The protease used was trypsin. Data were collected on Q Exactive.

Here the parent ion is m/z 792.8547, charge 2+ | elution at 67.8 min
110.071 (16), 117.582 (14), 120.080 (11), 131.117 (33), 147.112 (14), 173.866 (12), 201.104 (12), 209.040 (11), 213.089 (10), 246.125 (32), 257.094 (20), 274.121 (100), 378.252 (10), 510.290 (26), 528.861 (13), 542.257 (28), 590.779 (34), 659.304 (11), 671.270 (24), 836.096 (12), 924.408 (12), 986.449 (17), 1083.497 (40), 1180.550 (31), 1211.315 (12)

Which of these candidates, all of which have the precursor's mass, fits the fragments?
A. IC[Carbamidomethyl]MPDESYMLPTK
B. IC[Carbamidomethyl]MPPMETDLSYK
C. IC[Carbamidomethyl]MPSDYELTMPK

(B)
b and y ions matched: 6 for A, 8 for B and 6 for C.

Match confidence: high, 99%
Peak annotations:
274.121  b2
1083.497  y9
590.779  y10²⁺
246.125  a2
1180.550  y10
542.257  y9²⁺
510.290  y4
671.270  int(PPMETD)
986.449  y8
147.112  y1